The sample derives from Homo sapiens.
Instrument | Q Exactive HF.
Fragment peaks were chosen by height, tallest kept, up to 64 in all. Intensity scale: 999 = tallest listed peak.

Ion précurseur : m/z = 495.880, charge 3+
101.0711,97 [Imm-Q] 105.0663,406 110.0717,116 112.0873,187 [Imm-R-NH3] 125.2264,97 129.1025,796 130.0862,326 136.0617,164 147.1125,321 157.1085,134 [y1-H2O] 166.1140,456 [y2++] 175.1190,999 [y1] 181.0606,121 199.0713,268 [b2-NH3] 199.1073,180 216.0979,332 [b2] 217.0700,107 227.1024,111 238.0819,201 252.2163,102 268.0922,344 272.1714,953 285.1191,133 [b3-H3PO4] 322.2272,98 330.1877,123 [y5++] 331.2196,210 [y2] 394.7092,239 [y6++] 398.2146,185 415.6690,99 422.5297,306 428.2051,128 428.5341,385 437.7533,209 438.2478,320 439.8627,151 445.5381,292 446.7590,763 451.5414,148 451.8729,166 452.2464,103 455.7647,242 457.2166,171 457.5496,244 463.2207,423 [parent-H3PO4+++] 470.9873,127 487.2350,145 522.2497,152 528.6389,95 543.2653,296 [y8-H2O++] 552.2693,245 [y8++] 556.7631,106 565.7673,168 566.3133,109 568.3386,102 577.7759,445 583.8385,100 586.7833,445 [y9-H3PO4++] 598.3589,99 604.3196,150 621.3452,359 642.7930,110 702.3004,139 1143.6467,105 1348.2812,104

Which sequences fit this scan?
{"SQS(ph)WEERGDRR": "confident"}

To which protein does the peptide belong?
GRB10-interacting GYF protein 2 (GIGYF2, Q6Y7W6), residues 158 to 168.